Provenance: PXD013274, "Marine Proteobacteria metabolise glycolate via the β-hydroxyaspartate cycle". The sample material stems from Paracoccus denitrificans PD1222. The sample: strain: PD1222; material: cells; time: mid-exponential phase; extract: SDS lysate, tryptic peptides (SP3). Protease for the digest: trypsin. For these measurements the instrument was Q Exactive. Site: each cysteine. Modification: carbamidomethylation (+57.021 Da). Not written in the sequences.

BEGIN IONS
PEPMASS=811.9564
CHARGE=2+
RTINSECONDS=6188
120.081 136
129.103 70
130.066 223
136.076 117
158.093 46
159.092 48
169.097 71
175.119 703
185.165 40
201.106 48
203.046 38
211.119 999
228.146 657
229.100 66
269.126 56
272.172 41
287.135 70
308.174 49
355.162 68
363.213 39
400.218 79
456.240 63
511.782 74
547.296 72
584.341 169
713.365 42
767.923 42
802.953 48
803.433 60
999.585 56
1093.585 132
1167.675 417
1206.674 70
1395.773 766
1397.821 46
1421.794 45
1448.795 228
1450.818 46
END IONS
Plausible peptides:
- ARPMPAADLVALLER (0.99)
Elemental formula: C71H123N21O20S; Precursor mass error: +0.5 ppm; Matched intensity: 83%; Taxon: Paracoccus denitrificans; Order taken from the database: A1-R2, P3-M4, P5-A6, A7-V10, L13-E14
Peak identities: 158.09 -> y1-NH3 | 169.10 -> int. PA | 175.12 -> y1 | 201.11 -> int. PM-CO | 211.12 -> b2-NH3 | 228.15 -> b2 | 229.10 -> int. PM | 287.14 -> y2-NH3 | 308.17 -> b3-NH3 | 355.16 -> int. PAAD | 400.22 -> y3-NH3 | 456.24 -> b4 | 511.78 -> b10 2+ | 547.30 -> b11 2+ | 584.34 -> y11 2+ | 767.92 -> y14-NH3 2+ | 802.95 -> precursor-H2O 2+ | 999.59 -> y9 | 1093.59 -> b11 | 1167.68 -> y11 | 1206.67 -> b12 | 1395.77 -> y13 | 1448.80 -> b14